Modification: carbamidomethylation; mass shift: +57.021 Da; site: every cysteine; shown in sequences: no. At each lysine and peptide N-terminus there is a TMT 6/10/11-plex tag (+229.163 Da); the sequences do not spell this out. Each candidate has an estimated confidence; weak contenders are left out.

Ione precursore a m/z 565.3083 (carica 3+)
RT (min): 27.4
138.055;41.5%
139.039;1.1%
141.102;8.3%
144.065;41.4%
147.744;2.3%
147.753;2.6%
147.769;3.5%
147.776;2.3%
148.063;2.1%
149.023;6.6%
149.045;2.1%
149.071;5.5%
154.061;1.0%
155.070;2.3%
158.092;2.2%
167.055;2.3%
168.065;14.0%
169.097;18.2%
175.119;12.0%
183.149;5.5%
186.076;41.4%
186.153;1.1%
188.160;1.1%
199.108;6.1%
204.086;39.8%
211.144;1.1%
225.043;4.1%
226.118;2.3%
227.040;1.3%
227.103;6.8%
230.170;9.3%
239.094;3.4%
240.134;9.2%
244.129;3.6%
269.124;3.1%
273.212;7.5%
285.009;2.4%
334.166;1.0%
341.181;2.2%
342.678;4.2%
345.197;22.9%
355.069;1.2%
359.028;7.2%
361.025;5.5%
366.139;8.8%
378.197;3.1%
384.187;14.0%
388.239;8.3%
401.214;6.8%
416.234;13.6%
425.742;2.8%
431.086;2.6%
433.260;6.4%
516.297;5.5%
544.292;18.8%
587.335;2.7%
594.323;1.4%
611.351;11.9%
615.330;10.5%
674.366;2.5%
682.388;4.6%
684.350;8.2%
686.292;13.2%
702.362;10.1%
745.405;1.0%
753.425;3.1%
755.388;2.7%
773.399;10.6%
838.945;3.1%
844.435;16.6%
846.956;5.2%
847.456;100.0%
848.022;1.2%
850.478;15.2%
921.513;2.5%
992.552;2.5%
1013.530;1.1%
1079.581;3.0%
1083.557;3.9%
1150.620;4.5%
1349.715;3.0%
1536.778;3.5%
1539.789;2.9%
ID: DAQASAAPAAPLPER
Probability correct: 99%
Modified residues: only the fixed ones | Mass error: +1.9 ppm | Share of listed intensity explained: 49% | Bonds covered: 12 of 14 | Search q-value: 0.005 | Organism: Homo sapiens | Observed mass: 1692.903 Da | Order not fixed by the main ion series: P11-L12, P13-E14
Matched peaks: 158.092: y(1)-NH3, 175.119: y(1), 230.170: cleaved tag, 240.134: int. AAP, 345.197: b(1), 384.187: y(3)-NH3, 388.239: a(2), 401.214: y(3), 416.234: b(2), 425.742: y(8) 2+, 516.297: a(3), 544.292: b(3), 587.335: a(4), 594.323: y(5)-NH3, 611.351: y(5), 615.330: b(4), 674.366: a(5), 682.388: y(6), 684.350: b(5)-H2O, 702.362: b(5), 745.405: a(6), 753.425: y(7), 755.388: b(6)-H2O, 773.399: b(6), 844.435: b(7), 847.456: p 2+, 850.478: y(8), 921.513: y(9), 992.552: y(10), 1079.581: y(11), 1083.557: b(10), 1150.620: y(12), 1349.715: y(14)

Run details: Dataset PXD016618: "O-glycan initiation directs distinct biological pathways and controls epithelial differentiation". Biological source: Homo sapiens. The proteins had been digested by trypsin.